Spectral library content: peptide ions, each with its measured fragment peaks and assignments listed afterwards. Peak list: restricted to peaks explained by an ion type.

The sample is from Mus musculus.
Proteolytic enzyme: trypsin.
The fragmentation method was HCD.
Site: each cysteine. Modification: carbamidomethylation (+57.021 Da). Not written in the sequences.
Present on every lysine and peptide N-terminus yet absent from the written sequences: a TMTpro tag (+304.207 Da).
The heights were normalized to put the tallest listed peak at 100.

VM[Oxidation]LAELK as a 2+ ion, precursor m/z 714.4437
305.215 5 tag ion
376.288 7 a1
404.283 13 b1
451.320 11 y1
487.320 3 b2-64
551.318 3 b2
564.404 8 y2
600.404 3 b3-64
664.401 2 b3
671.441 3 b4-64
675.435 1 y3-18
682.444 100 p-64^2
693.448 5 y3
735.438 3 b4
764.484 7 y4
800.485 3 b5-64
864.481 5 b5
877.570 4 y5
913.567 4 b6-64
960.604 9 y6-64
977.567 3 b6
1024.602 4 y6
ID confidence: 99%

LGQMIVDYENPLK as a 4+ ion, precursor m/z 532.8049
136.076 39 imm. Y
183.149 9 int(PL-28)
186.088 4 int(GQ)
211.144 3 int(PL)
215.103 4 int(VD)
217.137 4 int(MI-28)
226.082 4 int(EN-18)
244.093 5 int(EN)
245.132 3 int(MI)
251.103 16 int(DY-28)
265.119 3 int(YE-28)
279.098 9 int(DY)
293.113 10 int(YE)
305.214 6 tag ion
328.187 5 int(IVD)
331.232 25 y3^2
378.166 4 int(VDY)
388.254 4 y4^2
407.156 6 int(YEN)
408.140 7 int(DYE)
418.299 23 b1
451.320 100 y1
475.320 16 b2
507.210 6 int(VDYE)
522.182 5 int(DYEN)
564.404 26 y2
575.384 8 a3
603.379 100 b3
661.457 81 y3
706.425 8 a4
717.394 5 b4-17
734.419 89 b4
775.500 15 y4
830.475 2 b5-17
847.503 24 b5
904.541 4 y5
946.572 9 b6
1061.599 15 b7
ID confidence: 99%

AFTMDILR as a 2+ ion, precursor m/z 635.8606
120.081 2 imm. F
158.092 9 y1-17
175.119 57 y1
229.119 2 int(DI)
247.075 5 int(MD)
249.123 3 int(FT)
271.177 12 y2-17
288.203 5 y2
305.215 4 tag ion
348.123 5 int(TMD)
348.256 4 a1
376.251 16 b1
384.260 2 y3-17
401.287 83 y3
499.287 3 y4-17
516.314 3 y4
523.321 10 b2
606.357 3 b3-18
624.367 10 b3
626.856 8 p-18^2
647.355 3 y5
748.402 7 y6
755.406 5 b4
870.435 100 b5
895.471 17 y7
955.523 2 a6
983.518 26 b6
1096.605 13 b7
ID confidence: 99%

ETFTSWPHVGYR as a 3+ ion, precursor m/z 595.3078
120.081 24 imm. F
136.076 2 imm. Y
159.092 73 imm. W
175.119 7 y1
207.124 5 int(PH-28)
209.139 2 int(HV-28)
235.119 18 int(PH)
237.135 2 int(HV)
246.123 2 int(SW-28)
274.119 2 int(SW)
316.169 16 y5^2
334.187 2 int(PHV)
364.696 29 y6^2
395.204 14 y3
434.258 8 b1
449.222 3 y7-17^2
457.735 2 y7^2
494.272 20 y4
517.294 4 b2-18
535.305 16 b2
631.331 19 y5
645.825 3 b8^2
654.378 3 a3
682.373 18 b3
711.357 4 y6-17
728.384 100 y6
755.428 2 a4
765.410 8 b4-18
783.421 15 b4
842.459 5 a5
852.443 28 b5-18
870.453 38 b5
914.462 9 y7
1001.494 10 y8
1028.538 7 a6
1038.521 8 b6-18
1056.532 8 b6
1102.543 6 y9
1249.607 2 y10
1350.654 3 y11
ID confidence: 99%

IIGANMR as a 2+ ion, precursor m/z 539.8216
158.093 26 y1-17
175.119 100 y1
243.109 8 int(GAN)
289.133 23 y2-17
305.215 18 tag ion
306.160 15 y2
356.193 6 int(IGAN)
390.304 26 a1
403.176 20 y3-17
418.299 83 b1
530.818 24 p-18^2
531.235 9 y5-17
531.310 11 p-17^2
531.384 37 b2
548.262 27 y5
588.405 37 b3
631.448 9 a4
644.318 12 y6-17
659.442 46 b4
661.346 86 y6
745.491 11 a5
773.486 98 b5
876.532 8 a6
904.533 28 b6
ID confidence: 99%